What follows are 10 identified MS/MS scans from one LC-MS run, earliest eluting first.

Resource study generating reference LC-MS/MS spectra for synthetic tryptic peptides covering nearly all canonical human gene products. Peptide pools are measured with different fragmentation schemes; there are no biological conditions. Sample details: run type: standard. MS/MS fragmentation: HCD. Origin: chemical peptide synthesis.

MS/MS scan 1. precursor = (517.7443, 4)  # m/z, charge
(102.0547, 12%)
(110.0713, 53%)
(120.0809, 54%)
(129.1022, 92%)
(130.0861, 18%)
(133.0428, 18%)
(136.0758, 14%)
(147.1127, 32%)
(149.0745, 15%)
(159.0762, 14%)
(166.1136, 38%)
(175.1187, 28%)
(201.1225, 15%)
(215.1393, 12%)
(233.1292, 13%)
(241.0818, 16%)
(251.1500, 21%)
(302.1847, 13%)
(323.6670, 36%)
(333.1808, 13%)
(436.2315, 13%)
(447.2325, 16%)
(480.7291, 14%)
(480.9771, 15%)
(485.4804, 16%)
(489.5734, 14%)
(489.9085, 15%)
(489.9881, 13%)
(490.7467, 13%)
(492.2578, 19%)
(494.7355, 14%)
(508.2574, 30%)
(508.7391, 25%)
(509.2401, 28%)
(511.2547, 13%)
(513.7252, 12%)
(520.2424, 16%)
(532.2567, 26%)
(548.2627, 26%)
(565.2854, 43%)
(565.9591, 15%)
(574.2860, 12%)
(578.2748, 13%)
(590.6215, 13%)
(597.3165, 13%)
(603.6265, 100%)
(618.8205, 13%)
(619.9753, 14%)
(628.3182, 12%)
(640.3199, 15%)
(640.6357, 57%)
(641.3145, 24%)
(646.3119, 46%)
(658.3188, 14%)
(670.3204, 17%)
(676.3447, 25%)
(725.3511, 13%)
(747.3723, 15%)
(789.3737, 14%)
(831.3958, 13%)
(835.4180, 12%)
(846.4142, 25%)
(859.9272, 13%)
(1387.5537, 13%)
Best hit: MQDVQGPRPGSPGDAEDRR
Confidence in the match: 90%
Fragment ions: 175.1187 y_1 | 166.1136 y_2++ | 323.6670 y_5++ | 489.5734 y_14+++ | 532.2567 y_15+++ | 565.2854 y_16+++ | 603.6265 y_17+++ | 646.3119 y_18+++ | 628.3182 y_5-H2O | 725.3511 y_14-NH3++ | 789.3737 y_15-NH3++ | 102.0547 imm. E | 489.9085 y_14+++ iso1

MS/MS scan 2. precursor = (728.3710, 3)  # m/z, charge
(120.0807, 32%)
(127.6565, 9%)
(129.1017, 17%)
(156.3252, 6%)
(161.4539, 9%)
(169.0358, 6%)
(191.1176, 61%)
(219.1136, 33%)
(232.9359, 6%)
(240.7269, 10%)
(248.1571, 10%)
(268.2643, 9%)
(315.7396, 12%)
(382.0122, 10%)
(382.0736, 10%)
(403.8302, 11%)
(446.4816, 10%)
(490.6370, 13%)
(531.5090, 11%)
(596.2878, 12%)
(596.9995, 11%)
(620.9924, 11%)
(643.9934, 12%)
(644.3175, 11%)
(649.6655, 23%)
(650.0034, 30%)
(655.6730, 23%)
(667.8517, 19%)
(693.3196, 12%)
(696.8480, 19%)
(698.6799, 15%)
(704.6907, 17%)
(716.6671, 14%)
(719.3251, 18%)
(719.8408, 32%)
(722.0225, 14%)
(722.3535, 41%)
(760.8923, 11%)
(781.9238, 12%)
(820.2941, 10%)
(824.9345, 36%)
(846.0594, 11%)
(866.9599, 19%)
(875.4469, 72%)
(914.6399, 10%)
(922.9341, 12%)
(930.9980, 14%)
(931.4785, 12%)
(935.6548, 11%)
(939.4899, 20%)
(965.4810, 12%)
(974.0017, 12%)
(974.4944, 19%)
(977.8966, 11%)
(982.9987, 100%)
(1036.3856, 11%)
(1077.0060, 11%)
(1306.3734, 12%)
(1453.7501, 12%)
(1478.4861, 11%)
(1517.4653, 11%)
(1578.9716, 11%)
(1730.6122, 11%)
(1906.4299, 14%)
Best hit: AFSQTSNLTQHQRIHTGEK
Confidence in the match: 90%
Fragment ions: 667.8517 y_11++ | 824.9345 y_14++ | 939.4899 y_16++ | 982.9987 y_17++ | 655.6730 y_17+++ | 704.6907 y_18+++ | 219.1136 b_2 | 875.4469 b_15++ | 129.1017 y_1-H2O | 974.0017 y_17-H2O++ | 974.4944 y_17-NH3++ | 191.1176 a_2 | 120.0807 imm. F

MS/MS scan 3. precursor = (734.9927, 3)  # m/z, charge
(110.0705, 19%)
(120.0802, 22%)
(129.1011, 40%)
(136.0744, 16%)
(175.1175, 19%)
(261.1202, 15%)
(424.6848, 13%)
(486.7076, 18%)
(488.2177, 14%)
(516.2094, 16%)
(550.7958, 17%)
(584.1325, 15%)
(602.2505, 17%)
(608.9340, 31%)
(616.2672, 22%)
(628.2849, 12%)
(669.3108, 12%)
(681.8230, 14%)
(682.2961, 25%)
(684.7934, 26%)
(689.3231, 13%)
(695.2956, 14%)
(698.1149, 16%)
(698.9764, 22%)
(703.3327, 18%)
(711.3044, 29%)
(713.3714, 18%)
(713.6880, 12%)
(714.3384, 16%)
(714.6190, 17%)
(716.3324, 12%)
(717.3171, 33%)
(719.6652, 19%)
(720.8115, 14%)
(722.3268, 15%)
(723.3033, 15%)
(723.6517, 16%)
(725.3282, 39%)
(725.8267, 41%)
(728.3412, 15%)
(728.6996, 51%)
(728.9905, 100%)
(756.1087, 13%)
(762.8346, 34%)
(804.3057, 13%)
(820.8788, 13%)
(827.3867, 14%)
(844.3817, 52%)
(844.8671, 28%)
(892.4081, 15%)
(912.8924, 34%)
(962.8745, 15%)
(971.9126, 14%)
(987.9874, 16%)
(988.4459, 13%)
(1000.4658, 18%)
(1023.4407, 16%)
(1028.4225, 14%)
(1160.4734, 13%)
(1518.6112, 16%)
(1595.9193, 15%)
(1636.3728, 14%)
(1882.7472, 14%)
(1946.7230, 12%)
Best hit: ASGYHYGVHAC(cam)EGC(cam)KGFFR
Confidence in the match: 90%
Fragment ions: 175.1175 y_1 | 1000.4658 y_8 | 1160.4734 y_9 | 616.2672 y_10++ | 684.7934 y_11++ | 762.8346 y_13++ | 844.3817 y_14++ | 912.8924 y_15++ | 682.2961 y_17+++ | 711.3044 y_18+++ | 516.2094 b_5 | 486.7076 b_9++ | 602.2505 b_11++ | 695.2956 b_13++ | 725.3282 y_12-H2O++ | 725.8267 y_12-NH3++ | 728.9905 p-H2O+++ | 110.0705 imm. H | 120.0802 imm. F | 136.0744 imm. Y

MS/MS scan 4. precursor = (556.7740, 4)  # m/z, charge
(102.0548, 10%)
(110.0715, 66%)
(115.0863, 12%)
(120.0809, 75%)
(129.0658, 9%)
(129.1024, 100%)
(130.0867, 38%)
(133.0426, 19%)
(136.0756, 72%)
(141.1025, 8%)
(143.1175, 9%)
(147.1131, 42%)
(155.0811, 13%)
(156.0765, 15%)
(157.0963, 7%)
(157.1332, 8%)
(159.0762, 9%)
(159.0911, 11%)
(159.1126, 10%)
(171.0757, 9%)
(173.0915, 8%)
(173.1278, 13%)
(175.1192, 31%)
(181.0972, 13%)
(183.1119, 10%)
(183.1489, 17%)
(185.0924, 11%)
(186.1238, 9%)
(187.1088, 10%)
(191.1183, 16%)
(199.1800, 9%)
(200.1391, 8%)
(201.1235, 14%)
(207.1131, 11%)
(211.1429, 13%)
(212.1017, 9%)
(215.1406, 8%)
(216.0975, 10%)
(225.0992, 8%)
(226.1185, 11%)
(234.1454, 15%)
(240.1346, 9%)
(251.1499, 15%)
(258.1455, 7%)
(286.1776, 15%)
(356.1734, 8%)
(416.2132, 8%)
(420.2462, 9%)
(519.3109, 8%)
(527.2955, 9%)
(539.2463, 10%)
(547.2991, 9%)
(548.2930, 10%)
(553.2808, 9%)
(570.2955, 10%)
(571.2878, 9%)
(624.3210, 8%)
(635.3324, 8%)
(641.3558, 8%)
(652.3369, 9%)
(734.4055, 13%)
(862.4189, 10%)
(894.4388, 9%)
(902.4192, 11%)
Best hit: YC(cam)AGHIIKNC(cam)IC(cam)TNVSVSK
Confidence in the match: 90%
Fragment ions: 147.1131 y_1 | 234.1454 y_2 | 420.2462 y_4 | 519.3109 y_5 | 734.4055 y_7 | 894.4388 y_8 | 129.1024 y_1-H2O | 130.0867 y_1-NH3 | 286.1776 VSV internal | 110.0715 imm. H | 133.0426 imm. C(cam) | 136.0756 imm. Y

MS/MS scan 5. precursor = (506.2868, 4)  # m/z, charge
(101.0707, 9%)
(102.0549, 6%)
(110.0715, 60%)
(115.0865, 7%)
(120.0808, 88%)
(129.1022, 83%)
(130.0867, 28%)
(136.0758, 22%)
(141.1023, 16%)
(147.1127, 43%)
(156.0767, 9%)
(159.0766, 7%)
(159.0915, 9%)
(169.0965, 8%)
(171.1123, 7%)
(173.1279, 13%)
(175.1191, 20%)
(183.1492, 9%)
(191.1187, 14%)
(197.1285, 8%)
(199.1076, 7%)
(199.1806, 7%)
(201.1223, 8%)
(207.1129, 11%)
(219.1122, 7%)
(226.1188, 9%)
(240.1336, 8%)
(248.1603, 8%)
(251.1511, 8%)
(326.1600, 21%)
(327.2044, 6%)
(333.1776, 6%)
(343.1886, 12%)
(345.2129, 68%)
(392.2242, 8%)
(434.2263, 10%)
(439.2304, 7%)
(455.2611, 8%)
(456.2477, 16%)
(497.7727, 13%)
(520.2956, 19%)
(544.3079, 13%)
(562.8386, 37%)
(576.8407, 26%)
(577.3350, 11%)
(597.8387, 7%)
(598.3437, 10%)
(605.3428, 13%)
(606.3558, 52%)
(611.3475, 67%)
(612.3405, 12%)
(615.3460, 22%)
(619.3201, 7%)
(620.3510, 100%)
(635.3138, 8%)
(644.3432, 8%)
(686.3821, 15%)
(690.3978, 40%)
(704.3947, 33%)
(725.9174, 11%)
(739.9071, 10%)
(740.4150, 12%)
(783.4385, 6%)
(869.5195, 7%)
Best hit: WRPLSSRVGISPAAAQPTK
Confidence in the match: 99%
Fragment ions: 147.1127 y_1 | 248.1603 y_2 | 345.2129 y_3 | 544.3079 y_5 | 615.3460 y_6 | 686.3821 y_7 | 783.4385 y_8 | 392.2242 y_8++ | 343.1886 b_2 | 520.2956 b_9++ | 576.8407 b_10++ | 620.3510 b_11++ | 704.3947 b_13++ | 739.9071 b_14++ | 129.1022 y_1-H2O | 130.0867 y_1-NH3 | 327.2044 y_3-H2O | 455.2611 y_4-H2O | 456.2477 y_4-NH3 | 326.1600 b_2-NH3 | 611.3475 b_11-H2O++ | 141.1023 PA-CO internal | 169.0965 PA internal | 171.1123 GI internal | 173.1279 LS-CO internal | 199.1076 PT internal | 201.1223 LS internal | 226.1188 QP internal | 240.1336 PAA internal | 439.2304 PAAAQ internal | 101.0707 imm. Q | 159.0915 imm. W | 740.4150 b_14++ iso1

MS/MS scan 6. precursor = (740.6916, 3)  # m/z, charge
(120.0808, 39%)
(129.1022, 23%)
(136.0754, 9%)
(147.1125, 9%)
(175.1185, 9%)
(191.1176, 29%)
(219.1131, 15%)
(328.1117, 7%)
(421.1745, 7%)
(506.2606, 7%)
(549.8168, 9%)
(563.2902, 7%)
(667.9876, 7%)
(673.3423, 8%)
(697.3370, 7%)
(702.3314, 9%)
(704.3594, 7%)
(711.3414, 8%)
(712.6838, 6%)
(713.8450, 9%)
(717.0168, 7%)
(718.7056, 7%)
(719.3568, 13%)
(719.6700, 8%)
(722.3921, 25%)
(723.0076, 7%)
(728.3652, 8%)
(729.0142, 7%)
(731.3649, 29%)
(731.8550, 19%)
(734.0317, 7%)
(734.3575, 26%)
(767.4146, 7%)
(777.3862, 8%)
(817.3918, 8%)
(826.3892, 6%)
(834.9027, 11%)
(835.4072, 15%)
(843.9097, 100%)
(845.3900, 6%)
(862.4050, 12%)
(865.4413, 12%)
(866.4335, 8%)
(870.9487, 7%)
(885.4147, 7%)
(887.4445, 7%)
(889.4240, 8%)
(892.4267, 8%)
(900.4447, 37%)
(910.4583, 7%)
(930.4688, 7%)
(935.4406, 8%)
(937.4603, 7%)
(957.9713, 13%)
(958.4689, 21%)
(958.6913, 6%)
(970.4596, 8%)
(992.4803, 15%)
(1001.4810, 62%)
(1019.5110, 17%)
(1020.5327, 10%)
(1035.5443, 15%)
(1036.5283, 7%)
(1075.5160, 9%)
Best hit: AFSDLPYFRTHEWAHTGGK
Confidence in the match: 90%
Fragment ions: 147.1125 y_1 | 885.4147 y_8 | 713.8450 y_12++ | 843.9097 y_14++ | 900.4447 y_15++ | 957.9713 y_16++ | 1001.4810 y_17++ | 667.9876 y_17+++ | 717.0168 y_18+++ | 219.1131 b_2 | 421.1745 b_4 | 129.1022 y_1-H2O | 834.9027 y_14-H2O++ | 835.4072 y_14-NH3++ | 992.4803 y_17-H2O++ | 191.1176 a_2 | 120.0808 imm. F | 136.0754 imm. Y | 958.4689 y_16++ iso1

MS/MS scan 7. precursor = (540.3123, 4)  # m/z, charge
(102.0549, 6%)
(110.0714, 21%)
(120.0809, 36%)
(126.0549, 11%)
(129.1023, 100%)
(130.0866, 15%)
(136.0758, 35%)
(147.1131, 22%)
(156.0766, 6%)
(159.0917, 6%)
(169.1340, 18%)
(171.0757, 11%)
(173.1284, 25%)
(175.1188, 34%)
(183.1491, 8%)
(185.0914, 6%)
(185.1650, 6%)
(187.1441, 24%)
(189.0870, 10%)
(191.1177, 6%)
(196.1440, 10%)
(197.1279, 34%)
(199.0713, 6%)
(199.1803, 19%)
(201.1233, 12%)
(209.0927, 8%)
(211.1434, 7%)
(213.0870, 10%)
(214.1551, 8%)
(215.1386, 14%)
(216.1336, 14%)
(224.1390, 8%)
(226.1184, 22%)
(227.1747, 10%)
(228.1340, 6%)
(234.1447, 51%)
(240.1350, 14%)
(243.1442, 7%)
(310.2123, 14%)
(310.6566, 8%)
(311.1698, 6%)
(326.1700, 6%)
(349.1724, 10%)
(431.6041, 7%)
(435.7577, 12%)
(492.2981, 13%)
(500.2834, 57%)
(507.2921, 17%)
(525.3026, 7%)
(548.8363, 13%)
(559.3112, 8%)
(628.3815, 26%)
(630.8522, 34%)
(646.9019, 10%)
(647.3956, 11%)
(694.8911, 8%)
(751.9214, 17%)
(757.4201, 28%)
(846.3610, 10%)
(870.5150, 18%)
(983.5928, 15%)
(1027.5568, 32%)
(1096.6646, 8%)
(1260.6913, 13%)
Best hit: QLSLTINKPSFRLTPIDSK
Confidence in the match: 90%
Fragment ions: 147.1131 y_1 | 234.1447 y_2 | 349.1724 y_3 | 559.3112 y_5 | 1260.6913 y_11 | 630.8522 y_11++ | 751.9214 y_13++ | 129.1023 y_1-H2O | 130.0866 y_1-NH3 | 216.1336 y_2-H2O | 224.1390 b_2-H2O | 311.1698 b_3-H2O | 525.3026 b_5-H2O | 214.1551 a_2 | 326.1700 PID internal | 120.0809 imm. F
Probable co-eluting peptide: ESPDGSKYPVLLLEKPLDR, charge 4, m/z 539.80; its peaks: 175.1188 y_1 | 500.2834 y_4 | 628.3815 y_5 | 757.4201 y_6 | 983.5928 y_8

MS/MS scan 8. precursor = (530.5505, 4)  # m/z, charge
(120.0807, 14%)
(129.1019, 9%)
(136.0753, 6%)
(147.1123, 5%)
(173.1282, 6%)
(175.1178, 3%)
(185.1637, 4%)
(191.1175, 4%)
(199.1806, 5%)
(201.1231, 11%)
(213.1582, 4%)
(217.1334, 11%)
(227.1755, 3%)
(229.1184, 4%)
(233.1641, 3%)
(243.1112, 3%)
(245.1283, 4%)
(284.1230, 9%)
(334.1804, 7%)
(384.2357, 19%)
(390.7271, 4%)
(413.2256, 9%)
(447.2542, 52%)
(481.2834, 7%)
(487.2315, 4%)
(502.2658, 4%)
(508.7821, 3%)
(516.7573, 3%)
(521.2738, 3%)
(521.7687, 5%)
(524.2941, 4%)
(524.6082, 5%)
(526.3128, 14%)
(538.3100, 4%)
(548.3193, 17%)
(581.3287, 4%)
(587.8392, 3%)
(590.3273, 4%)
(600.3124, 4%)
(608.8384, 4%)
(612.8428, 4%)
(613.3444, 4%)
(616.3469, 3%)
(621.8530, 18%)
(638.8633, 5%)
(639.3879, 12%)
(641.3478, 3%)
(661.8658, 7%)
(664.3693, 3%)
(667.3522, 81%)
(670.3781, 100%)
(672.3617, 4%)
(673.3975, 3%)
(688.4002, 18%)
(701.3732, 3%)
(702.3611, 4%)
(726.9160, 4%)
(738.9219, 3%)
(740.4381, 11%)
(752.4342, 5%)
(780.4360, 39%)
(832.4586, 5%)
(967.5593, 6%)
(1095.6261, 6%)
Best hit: RVQPGELPFGANLTLIHTR
Confidence in the match: 99%
Fragment ions: 175.1178 y_1 | 413.2256 y_3 | 526.3128 y_4 | 639.3879 y_5 | 740.4381 y_6 | 967.5593 y_8 | 1095.6261 y_10 | 548.3193 y_10++ | 621.8530 y_11++ | 670.3781 y_12++ | 447.2542 y_12+++ | 726.9160 y_13++ | 384.2357 b_3 | 481.2834 b_4 | 538.3100 b_5 | 667.3522 b_6 | 334.1804 b_6++ | 780.4360 b_7 | 390.7271 b_7++ | 612.8428 y_11-H2O++ | 613.3444 y_11-NH3++ | 661.8658 y_12-NH3++ | 120.0807 b_2-NH3++ | 521.2738 b_5-NH3 | 199.1806 LI-CO internal | 217.1334 PF-CO internal | 227.1755 LI internal | 243.1112 GAN internal | 245.1283 PF internal | 284.1230 PGE internal | 487.2315 PFGAN internal | 600.3124 PFGANL internal

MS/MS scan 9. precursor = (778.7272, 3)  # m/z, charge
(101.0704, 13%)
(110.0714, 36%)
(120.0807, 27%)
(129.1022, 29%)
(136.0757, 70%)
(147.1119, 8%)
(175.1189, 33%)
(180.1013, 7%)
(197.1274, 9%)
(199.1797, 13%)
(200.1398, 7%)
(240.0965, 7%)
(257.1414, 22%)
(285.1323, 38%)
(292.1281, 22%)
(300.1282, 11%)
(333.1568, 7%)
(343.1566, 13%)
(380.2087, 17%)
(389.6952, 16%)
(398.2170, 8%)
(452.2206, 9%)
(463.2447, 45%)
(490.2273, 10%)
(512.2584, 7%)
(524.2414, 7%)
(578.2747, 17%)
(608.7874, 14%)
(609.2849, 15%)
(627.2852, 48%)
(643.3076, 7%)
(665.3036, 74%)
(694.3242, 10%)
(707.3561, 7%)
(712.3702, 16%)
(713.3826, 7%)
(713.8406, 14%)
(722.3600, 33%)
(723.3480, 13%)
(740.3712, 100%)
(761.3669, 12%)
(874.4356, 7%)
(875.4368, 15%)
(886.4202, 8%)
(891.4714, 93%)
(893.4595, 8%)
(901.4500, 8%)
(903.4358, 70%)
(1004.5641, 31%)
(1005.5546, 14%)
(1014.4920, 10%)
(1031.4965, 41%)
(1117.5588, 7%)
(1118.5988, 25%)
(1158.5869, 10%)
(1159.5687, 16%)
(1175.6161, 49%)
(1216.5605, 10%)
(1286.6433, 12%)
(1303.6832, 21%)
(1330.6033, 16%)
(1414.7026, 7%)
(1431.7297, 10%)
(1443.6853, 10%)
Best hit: HFLNDLYQQGNLILSDC(cam)KR
Confidence in the match: 99%
Fragment ions: 175.1189 y_1 | 463.2447 y_3 | 578.2747 y_4 | 665.3036 y_5 | 333.1568 y_5++ | 389.6952 y_6++ | 891.4714 y_7 | 1004.5641 y_8 | 1118.5988 y_9 | 1175.6161 y_10 | 1303.6832 y_11 | 1431.7297 y_12 | 285.1323 b_2 | 398.2170 b_3 | 512.2584 b_4 | 627.2852 b_5 | 740.3712 b_6 | 903.4358 b_7 | 452.2206 b_7++ | 1031.4965 b_8 | 1159.5687 b_9 | 1216.5605 b_10 | 608.7874 b_10++ | 1330.6033 b_11 | 1443.6853 b_12 | 722.3600 b_12++ | 761.3669 y_6-NH3 | 874.4356 y_7-NH3 | 1158.5869 y_10-NH3 | 1286.6433 y_11-NH3 | 1414.7026 y_12-NH3 | 707.3561 y_12-H2O++ | 380.2087 b_3-H2O | 609.2849 b_5-H2O | 723.3480 b_6-NH3 | 886.4202 b_7-NH3 | 713.8406 b_12-NH3++ | 257.1414 a_2 | 875.4368 a_7 | 292.1281 YQ internal | 300.1282 QGN internal | 490.2273 FLND internal | 101.0704 imm. Q | 110.0714 imm. H | 120.0807 imm. F | 136.0757 imm. Y

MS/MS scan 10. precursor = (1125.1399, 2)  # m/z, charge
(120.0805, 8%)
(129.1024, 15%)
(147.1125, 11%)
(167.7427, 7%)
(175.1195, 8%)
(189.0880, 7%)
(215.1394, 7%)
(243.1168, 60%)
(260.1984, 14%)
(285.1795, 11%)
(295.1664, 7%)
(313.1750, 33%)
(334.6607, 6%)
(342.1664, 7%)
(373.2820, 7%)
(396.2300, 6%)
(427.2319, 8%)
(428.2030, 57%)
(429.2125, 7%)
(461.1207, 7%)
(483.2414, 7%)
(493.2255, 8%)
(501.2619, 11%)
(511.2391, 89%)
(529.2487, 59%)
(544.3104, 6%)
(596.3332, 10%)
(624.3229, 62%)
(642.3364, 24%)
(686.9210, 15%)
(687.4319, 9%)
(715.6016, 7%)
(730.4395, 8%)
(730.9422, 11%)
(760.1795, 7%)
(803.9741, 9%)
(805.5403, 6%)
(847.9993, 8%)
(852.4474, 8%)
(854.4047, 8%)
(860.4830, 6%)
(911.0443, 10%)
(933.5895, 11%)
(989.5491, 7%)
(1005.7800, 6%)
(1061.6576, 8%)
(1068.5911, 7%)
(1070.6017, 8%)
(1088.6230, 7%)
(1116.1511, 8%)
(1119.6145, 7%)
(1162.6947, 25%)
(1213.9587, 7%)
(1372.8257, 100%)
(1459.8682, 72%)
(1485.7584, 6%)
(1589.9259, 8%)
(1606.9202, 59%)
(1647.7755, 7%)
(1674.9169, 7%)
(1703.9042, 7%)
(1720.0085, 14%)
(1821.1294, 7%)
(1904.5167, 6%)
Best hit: LSLDTLFSPITQQLRYLLK
Confidence in the match: 90%
Fragment ions: 147.1125 y_1 | 260.1984 y_2 | 373.2820 y_3 | 805.5403 y_6 | 933.5895 y_7 | 1061.6576 y_8 | 1162.6947 y_9 | 1372.8257 y_11 | 686.9210 y_11++ | 1459.8682 y_12 | 730.4395 y_12++ | 1606.9202 y_13 | 803.9741 y_13++ | 1720.0085 y_14 | 911.0443 y_15++ | 1068.5911 y_18++ | 129.1024 y_1-H2O | 1589.9259 y_13-NH3 | 1116.1511 p-H2O++ | 120.0805 imm. F | 730.9422 y_12++ iso1